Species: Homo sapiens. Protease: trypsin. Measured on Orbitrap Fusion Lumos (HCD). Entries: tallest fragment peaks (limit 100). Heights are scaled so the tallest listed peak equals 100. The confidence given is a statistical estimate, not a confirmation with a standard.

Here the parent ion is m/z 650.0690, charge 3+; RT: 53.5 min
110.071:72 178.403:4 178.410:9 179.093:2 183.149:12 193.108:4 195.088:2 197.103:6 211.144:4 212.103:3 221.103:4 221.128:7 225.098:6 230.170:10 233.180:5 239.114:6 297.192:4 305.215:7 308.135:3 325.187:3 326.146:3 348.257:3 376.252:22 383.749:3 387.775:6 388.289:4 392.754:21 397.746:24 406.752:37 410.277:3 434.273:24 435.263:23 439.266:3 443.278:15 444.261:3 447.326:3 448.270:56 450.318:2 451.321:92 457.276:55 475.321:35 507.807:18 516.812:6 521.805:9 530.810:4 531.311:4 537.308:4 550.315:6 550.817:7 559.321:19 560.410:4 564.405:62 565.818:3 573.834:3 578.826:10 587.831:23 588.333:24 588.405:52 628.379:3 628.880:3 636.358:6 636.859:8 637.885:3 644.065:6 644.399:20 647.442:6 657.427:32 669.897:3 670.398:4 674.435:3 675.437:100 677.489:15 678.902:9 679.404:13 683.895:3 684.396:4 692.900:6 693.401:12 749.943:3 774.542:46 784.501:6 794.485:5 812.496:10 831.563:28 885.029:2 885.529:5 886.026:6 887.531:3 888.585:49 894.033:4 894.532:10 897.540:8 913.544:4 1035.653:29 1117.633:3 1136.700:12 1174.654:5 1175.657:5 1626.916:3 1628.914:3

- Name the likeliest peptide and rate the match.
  {"(tmtpro)-AVLSHTFGGPLLK(tmtpro)": "firm, 99%"}

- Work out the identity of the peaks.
  110.071 imm. H | 183.149 int PL-CO | 197.103 int SH-CO | 211.144 int PL | 212.103 int GGP | 221.103 int HT-H2O | 225.098 int SH | 239.114 int HT | 305.215 tag ion | 308.135 int SHT-H2O | 325.187 int GGPL | 326.146 int SHT | 348.257 a1 | 376.252 b1 | 387.775 y4^2+ | 397.746 b5-H2O^2+ | 406.752 b5^2+ | 447.326 a2 | 448.270 b6-H2O^2+ | 451.321 y1 | 457.276 b6^2+ | 475.321 b2 | 521.805 b7-H2O^2+ | 530.810 b7^2+ | 531.311 b7^2+ isotope | 550.315 b8-H2O^2+ | 550.817 b8-H2O^2+ isotope | 559.321 b8^2+ | 560.410 a3 | 564.405 y2 | 578.826 b9-H2O^2+ | 587.831 b9^2+ | 588.333 b9^2+ isotope | 588.405 b3 | 628.379 y9-H2O^2+ | 628.880 y9-H2O^2+ isotope | 636.358 b10^2+ | 636.859 b10^2+ isotope | 644.065 p-H2O^3+ | 644.399 p-NH3^3+ | 647.442 a4 | 657.427 b4-H2O | 675.437 b4 | 677.489 y3 | 683.895 b11-H2O^2+ | 684.396 b11-H2O^2+ isotope | 692.900 b11^2+ | 774.542 y4 | 784.501 a5 | 794.485 b5-H2O | 812.496 b5 | 831.563 y5 | 888.585 y6 | 913.544 b6 | 1035.653 y7 | 1117.633 b8 | 1136.700 y8 | 1174.654 b9 | 1175.657 b9 isotope

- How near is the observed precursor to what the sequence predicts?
  Calculated m/z: 650.0674; error: +2.5 ppm.